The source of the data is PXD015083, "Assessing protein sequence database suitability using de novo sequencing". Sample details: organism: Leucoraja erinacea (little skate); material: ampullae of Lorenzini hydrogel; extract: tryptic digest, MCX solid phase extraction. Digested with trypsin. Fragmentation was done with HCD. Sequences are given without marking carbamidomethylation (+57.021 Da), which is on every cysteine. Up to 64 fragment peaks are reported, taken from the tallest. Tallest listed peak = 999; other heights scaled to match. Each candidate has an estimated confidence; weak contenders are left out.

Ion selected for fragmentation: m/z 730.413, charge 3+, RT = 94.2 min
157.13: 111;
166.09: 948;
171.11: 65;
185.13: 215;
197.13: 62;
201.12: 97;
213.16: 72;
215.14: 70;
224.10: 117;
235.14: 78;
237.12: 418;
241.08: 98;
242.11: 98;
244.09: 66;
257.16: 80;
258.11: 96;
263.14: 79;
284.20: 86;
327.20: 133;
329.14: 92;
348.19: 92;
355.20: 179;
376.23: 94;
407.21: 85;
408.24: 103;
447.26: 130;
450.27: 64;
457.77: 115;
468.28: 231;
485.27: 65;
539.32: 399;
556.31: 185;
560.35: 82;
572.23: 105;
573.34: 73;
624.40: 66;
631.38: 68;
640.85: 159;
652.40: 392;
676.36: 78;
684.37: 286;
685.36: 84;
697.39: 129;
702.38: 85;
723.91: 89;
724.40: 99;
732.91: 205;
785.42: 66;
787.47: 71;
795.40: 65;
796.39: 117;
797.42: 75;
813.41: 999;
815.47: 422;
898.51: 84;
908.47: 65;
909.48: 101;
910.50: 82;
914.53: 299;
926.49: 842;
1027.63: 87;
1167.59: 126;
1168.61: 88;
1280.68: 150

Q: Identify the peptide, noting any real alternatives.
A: KLNEAQEIPSGLLALYVLAF (99%)

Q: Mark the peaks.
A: LA-28 internal 157.13 | y1 166.09 | GL internal 171.11 | LA internal 185.13 | VL internal 213.16 | PSG-18 internal 224.10 | YV-28 internal 235.14 | y2 237.12 | PSG internal 242.11 | NE internal 244.09 | QE internal 258.11 | YV internal 263.14 | GLL internal 284.20 | EAQ internal 329.14 | ALY internal 348.19 | IPSG internal 355.20 | LYV internal 376.23 | b7^2 407.21 | ALYV internal 447.26 | PSGLL internal 468.28 | b4 485.27 | PSGLLA internal 539.32 | b5 556.31 | b12^2 640.85 | b6 684.37 | b13^2 697.39 | b14-18^2 723.91 | b14^2 732.91 | a7 785.42 | b7-18 795.40 | b7-17 796.39 | b7 813.41 | b8 926.49 | b11 1167.59 | b12 1280.68

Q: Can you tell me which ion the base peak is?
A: The peak at m/z 813.41 is assigned to b7, which represents the first 7 residues (KLNEAQE), charge 1+.

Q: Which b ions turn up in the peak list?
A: b4, b5, b6, b7, b8, b11, b12, b13 and b14.

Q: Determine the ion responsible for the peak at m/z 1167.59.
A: m/z 1167.59 is assigned as b11, that is, the first 11 residues (KLNEAQEIPSG), charge 1+.

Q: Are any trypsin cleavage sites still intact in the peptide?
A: Missed after K1; count 1.